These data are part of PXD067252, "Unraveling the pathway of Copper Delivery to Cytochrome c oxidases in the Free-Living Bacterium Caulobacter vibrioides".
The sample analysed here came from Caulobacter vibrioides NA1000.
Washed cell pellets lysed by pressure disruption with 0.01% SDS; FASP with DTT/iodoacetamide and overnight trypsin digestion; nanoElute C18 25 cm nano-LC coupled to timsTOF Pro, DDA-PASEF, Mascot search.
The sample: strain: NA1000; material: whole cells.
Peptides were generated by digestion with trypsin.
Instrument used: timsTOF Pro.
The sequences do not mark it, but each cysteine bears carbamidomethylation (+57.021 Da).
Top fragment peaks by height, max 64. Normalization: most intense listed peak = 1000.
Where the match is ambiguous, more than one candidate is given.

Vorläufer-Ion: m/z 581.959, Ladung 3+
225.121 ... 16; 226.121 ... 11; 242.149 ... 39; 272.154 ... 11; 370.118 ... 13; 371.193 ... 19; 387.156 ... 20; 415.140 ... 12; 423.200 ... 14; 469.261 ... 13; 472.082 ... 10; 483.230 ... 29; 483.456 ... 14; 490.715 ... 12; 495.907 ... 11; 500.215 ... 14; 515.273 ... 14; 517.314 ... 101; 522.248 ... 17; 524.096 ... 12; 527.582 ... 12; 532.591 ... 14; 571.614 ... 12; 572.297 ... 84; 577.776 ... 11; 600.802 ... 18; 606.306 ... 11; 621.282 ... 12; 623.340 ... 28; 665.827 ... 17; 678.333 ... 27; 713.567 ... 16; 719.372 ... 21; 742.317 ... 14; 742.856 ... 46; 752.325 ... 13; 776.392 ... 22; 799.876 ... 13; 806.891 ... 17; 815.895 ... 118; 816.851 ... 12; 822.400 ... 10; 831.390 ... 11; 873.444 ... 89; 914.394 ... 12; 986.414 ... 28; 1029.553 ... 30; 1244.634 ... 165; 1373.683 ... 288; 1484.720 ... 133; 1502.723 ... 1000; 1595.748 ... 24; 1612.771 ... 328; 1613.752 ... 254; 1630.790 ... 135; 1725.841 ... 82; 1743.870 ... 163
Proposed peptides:
* IQEETNRPGSDGTALR 0.99
PTMs: none | Calculated monoisotopic mass: 1742.8547 Da | Matched intensity: 84% | Cleavages seen: 10 of 15 | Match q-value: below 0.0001 | From protein: DUF465 domain-containing protein (CCNA_03400, A0A0H3CD62) | Protein positions: 21-36 | Species: Caulobacter vibrioides | Neutral mass: 1742.855 Da | Order not fixed by the main ion series: S10-D11, G12-R16
Fragment ions:
225.121 ... 16 b2-NH3; 226.121 ... 11 unassigned; 242.149 ... 39 b2; 272.154 ... 11 unassigned; 370.118 ... 13 unassigned; 371.193 ... 19 b3; 387.156 ... 20 unassigned; 415.140 ... 12 unassigned; 423.200 ... 14 unassigned; 469.261 ... 13 unassigned; 472.082 ... 10 unassigned; 483.230 ... 29 unassigned; 483.456 ... 14 unassigned; 490.715 ... 12 unassigned; 495.907 ... 11 unassigned; 500.215 ... 14 unassigned; 515.273 ... 14 y10++; 517.314 ... 101 y5; 522.248 ... 17 unassigned; 524.096 ... 12 unassigned; 527.582 ... 12 unassigned; 532.591 ... 14 unassigned; 571.614 ... 12 unassigned; 572.297 ... 84 y11++; 577.776 ... 11 unassigned; 600.802 ... 18 unassigned; 606.306 ... 11 unassigned; 621.282 ... 12 unassigned; 623.340 ... 28 unassigned; 665.827 ... 17 unassigned; 678.333 ... 27 y13-H2O++; 713.567 ... 16 unassigned; 719.372 ... 21 y7; 742.317 ... 14 unassigned; 742.856 ... 46 y14-H2O++; 752.325 ... 13 unassigned; 776.392 ... 22 y8; 799.876 ... 13 unassigned; 806.891 ... 17 y15-H2O++; 815.895 ... 118 y15++; 816.851 ... 12 unassigned; 822.400 ... 10 unassigned; 831.390 ... 11 unassigned; 873.444 ... 89 y9; 914.394 ... 12 unassigned; 986.414 ... 28 unassigned; 1029.553 ... 30 y10; 1244.634 ... 165 y12; 1373.683 ... 288 y13; 1484.720 ... 133 y14-H2O; 1502.723 ... 1000 y14; 1595.748 ... 24 unassigned; 1612.771 ... 328 y15-H2O; 1613.752 ... 254 y15-NH3; 1630.790 ... 135 y15; 1725.841 ... 82 unassigned; 1743.870 ... 163 precursor